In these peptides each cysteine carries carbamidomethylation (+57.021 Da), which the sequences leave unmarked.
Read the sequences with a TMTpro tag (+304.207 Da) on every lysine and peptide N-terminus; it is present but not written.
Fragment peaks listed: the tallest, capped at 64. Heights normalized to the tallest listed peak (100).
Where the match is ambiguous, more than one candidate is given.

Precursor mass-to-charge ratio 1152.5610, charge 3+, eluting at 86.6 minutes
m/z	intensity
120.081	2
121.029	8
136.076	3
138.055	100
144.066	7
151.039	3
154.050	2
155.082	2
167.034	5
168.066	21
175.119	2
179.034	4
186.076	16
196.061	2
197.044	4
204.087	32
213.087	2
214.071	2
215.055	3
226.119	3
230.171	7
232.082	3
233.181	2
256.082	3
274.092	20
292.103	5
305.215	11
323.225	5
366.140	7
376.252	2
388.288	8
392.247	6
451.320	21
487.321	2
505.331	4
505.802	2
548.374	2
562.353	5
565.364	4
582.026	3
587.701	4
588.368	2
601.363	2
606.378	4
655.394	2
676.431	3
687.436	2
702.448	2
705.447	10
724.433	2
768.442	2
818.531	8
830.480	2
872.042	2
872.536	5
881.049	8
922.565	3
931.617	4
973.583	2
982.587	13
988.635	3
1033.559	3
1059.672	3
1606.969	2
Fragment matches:
m/z 451.320: y1 +K
m/z 565.364: y2 +N
m/z 830.480: y5 +GAH
m/z 392.247: b1 +S
m/z 505.331: b2 +I
m/z 606.378: b3 +T
m/z 705.447: b4 +V
m/z 818.531: b5 +L
m/z 931.617: b6 +L
m/z 988.635: b7 +G
m/z 1059.672: b8 +A
m/z 487.321: b2-H2O
m/z 588.368: b3-H2O
m/z 687.436: b4-H2O
m/z 138.055: oxonium HexNAc fragment
m/z 144.066: oxonium HexNAc fragment
m/z 168.066: oxonium HexNAc-2H2O
m/z 186.076: oxonium HexNAc-H2O
m/z 204.087: oxonium HexNAc
m/z 274.092: oxonium NeuAc-H2O
m/z 292.103: oxonium NeuAc
m/z 366.140: oxonium HexHexNAc
m/z 587.701: Y0+++
m/z 655.394: Y1+++
m/z 881.049: Y0++
m/z 982.587: Y1++
m/z 305.215: tag ion
Top candidate: SITVLLGAHNK, glycosylated (about 1695 Da of glycan, composition uncertain)
How sure: probable
Precursor neutral mass: 3454.661 Da

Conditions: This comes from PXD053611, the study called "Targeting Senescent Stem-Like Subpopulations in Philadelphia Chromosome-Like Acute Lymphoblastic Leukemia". The sample is from Mus musculus. The study looks for mechanisms of therapeutic escape in CRLF2-rearranged Ph-like acute lymphoblastic leukemia patient-derived xenografts treated in vivo with the JAK inhibitor ruxolitinib. Leukemia cells harvested at five treatment timepoints from two xenograft models were combined in one TMT16 phosphoproteomics pool. The pool was fractionated, and each run is one fraction. Conditions of this sample: run type: fraction series; material: leukemia cells from xenograft; health: CRLF2-rearranged Ph-like B-cell acute lymphoblastic leukemia; treatment: ruxolitinib in vivo; extract: TiO2 phosphopeptide enrichment; mixed channels: ruxolitinib 0, 3, 7, 28, 56 days in two xenograft models; fraction: 16. Proteins were proteolysed with trypsin. Acquisition details: instrument Q Exactive HF, fragmentation HCD.